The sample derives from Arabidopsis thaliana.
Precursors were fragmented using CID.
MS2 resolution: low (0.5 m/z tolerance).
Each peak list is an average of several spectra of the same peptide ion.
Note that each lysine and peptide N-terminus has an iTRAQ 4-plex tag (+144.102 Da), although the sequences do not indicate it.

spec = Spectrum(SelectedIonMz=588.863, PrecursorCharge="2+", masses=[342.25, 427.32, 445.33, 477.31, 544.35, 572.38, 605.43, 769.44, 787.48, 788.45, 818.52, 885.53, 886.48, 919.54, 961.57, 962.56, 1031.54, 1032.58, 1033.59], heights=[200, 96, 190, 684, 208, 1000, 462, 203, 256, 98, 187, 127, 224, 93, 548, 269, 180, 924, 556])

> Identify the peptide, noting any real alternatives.
1) AGSLVQSVK (99%)

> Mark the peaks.
mz,ion
342.25,b3-H2O
445.33,a4
477.31,y3
544.35,a5
572.38,b5
605.43,y4
769.44,b7-H2O
787.48,b7
788.45,b7 iso1
886.48,b8
961.57,y8
962.56,y8 iso1

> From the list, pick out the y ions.
y3, y4 and y8.

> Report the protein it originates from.
Protein TIC 62, chloroplastic (TIC62, Q8H0U5), residues 118 to 126.

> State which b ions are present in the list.
b5, b7 and b8.